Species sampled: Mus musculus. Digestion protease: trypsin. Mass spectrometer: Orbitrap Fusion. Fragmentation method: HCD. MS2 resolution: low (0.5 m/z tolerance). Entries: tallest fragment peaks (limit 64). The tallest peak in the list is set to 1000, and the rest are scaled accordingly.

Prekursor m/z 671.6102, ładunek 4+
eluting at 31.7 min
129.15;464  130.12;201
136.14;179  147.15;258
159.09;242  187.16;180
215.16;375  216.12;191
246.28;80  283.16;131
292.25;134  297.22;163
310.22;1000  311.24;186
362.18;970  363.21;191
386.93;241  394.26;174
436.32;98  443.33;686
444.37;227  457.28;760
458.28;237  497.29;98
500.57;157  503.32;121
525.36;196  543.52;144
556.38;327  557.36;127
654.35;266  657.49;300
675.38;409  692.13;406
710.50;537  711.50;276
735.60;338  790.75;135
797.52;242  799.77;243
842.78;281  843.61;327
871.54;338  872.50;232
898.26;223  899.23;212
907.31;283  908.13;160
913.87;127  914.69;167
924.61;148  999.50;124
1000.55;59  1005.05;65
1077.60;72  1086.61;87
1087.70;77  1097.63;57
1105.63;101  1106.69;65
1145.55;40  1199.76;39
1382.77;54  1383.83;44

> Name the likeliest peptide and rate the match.
KPPAPPSPVQSQSPSTNWSPAVPAKK, firm, 99%

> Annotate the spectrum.
129.15 = y1-18, 147.15 = y1, 159.09 = W immonium, 246.28 = b5^2+, 386.93 = b8^2+, 394.26 = b4, 436.32 = b9^2+, 443.33 = y4, 444.37 = y4 13C, 500.57 = b10^2+, 525.36 = y5-17, 657.49 = b7-18, 675.38 = b7, 692.13 = y13^2+, 710.50 = y7, 711.50 = y7 13C, 735.60 = y14^2+, 797.52 = y8, 799.77 = y15^2+, 842.78 = y16^2+ or b17-17^2+, 871.54 = b9, 872.50 = b9 13C, 907.31 = y17^2+, 999.50 = b10, 1000.55 = b10 13C, 1005.05 = y19^2+, 1086.61 = b11, 1097.63 = y10, 1145.55 = y22^2+, 1382.77 = y13, 1383.83 = y13 13C

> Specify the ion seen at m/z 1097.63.
The ion at m/z 1097.63 is y10, corresponding to the last 10 residues (NWSPAVPAKK), charge 1+.

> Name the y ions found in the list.
y1, y4, y7, y8, y10, y13, y14, y15, y17, y19 and y22.